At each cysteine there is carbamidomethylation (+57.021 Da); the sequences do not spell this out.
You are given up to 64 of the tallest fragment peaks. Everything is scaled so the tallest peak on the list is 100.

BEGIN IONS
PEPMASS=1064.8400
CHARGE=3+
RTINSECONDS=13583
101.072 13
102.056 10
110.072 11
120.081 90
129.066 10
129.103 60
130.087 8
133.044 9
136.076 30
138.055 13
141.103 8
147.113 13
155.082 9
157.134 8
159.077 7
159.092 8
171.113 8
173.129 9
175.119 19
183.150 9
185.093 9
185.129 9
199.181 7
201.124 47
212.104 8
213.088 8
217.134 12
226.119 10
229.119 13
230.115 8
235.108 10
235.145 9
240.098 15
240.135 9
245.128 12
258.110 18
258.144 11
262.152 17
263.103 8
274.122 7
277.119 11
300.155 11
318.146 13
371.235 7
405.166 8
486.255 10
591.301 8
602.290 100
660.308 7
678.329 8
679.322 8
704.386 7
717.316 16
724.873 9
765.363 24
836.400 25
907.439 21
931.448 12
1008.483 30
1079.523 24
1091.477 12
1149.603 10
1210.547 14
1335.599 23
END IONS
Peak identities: 147.113 is y1 +K, 229.119 is b2 +DI, 486.255 is b4 +KE, 1149.603 is b9, 724.873 is b12 2+ +ALD, 129.103 is y1-H2O, 130.087 is y1-NH3, 258.144 is y2-H2O, 371.235 is y3-H2O, 201.124 is a2, 300.155 is internal ALD, 102.056 is imm E, 120.081 is imm F, 133.044 is imm C(cam), 136.076 is imm Y
Peptide: DIKEKLCYVALDFEQ(deam)EMATVASSSSLEK
Confidence in the match: 30%
Next best: DIKEKLCYVALDFEQEMATVASSSSLEK isolated at M+1, 25%; another sequence or form, 45%
A deamidated peptide is hard to tell from a heavier isotope of the unmodified one.
Probably mixed in: STFFNVLTNSQASAENFPFCTIDPNESR/3 at m/z 1065.15, with 175.119 is y1, 262.152 is y2, 602.290 is y5, 717.316 is y6, 931.448 is y8, 1091.477 is y9, 1335.599 is y11

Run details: Organism of origin: Homo sapiens. Cytoplasmic protein fraction of PBMCs, tryptic digestion, shotgun LC-MS/MS on a Q Exactive. Sample conditions: material: peripheral blood mononuclear cells; treatment: inflammatory stimulation; extract: cytoplasmic protein fraction; method: Q Exactive, shotgun LC-MS/MS. Protease for the digest: trypsin. The data were collected using HCD fragmentation.